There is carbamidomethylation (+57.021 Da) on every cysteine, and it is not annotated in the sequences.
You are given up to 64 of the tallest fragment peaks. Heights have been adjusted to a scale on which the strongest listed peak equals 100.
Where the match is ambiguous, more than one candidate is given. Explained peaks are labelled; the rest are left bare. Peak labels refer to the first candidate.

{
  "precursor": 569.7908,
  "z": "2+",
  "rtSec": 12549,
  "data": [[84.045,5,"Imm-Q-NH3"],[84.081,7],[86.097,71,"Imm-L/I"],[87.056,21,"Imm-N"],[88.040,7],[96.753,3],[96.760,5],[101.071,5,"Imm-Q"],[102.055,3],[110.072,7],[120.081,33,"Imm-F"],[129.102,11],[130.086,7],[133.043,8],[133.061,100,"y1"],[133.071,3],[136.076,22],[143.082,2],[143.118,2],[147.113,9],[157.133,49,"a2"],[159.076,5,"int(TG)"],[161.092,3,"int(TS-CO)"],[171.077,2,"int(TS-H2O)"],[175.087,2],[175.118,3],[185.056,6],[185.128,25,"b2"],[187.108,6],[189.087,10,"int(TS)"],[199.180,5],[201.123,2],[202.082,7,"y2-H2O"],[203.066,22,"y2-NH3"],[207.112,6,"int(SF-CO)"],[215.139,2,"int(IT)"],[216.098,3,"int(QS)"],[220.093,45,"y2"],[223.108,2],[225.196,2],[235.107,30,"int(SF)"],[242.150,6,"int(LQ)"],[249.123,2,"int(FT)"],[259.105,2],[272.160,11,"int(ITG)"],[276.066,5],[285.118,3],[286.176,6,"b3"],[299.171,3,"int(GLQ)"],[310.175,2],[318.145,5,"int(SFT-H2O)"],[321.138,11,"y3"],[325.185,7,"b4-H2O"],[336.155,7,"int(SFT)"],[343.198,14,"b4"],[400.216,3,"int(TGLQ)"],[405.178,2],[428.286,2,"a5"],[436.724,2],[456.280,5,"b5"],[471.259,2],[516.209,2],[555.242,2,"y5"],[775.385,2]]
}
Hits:
1. AITGLQSFTSN (prob. 0.99)
PTMs: none; Backbone bonds with an ion: 8 of 10; Neutral mass: 1137.567 Da

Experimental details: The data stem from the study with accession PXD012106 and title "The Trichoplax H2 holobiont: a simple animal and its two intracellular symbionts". Taxon: Trichoplax sp. H2. Recorded for this sample: material: whole animals. Digestion enzyme: trypsin. Peptides were fragmented with HCD and the spectra were recorded on Q Exactive.